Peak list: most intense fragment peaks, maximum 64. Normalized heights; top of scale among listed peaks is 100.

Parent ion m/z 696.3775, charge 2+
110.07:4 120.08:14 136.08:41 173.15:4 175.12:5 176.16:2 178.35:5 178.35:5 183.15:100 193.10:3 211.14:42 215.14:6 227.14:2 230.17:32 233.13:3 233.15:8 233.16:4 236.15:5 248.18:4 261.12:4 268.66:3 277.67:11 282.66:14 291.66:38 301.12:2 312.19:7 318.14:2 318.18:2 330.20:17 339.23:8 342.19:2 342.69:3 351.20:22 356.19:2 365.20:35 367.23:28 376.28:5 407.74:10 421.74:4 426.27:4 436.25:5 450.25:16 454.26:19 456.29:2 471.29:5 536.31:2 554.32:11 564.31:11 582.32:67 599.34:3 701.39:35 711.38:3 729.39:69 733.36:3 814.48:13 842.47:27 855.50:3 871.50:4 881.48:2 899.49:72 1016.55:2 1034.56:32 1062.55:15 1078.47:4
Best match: [+229.1629]-HSQFIGYPIT (about even); alternatively [+229.1629]-HSQFLGYPIT (about even)
The I/L forms fit the peaks equally well.
Neutral mass: 1390.740 Da
Peak annotations (top candidate):
mz,ion
233.15,y2
330.20,y3
367.23,b1
454.26,b2
582.32,b3
729.39,b4
842.47,b5
421.74,b5++
899.49,b6
450.25,b6++
1062.55,b7
215.14,y2-H2O
312.19,y3-H2O
436.25,b2-H2O
564.31,b3-H2O
711.38,b4-H2O
881.48,b6-H2O
339.23,a1
426.27,a2
554.32,a3
701.39,a4
814.48,a5
871.50,a6
1034.56,a7
183.15,int(PI-CO)
211.14,int(PI)
233.13,int(YP-CO)
261.12,int(YP)
318.14,int(GYP)
318.18,int(FIG)
110.07,imm(H)
120.08,imm(F)
136.08,imm(Y)
230.17,cleaved tag

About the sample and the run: Species listed for the study: Homo sapiens and Mus musculus. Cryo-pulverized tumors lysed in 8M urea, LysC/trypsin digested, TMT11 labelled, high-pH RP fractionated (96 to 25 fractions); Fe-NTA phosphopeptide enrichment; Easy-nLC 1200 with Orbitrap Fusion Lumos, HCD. Sample details: material: patient-derived xenograft tumor; clinical group: ER-positive breast cancer; fraction: 04. Protein cleavage by trypsin. Fragmentation = HCD.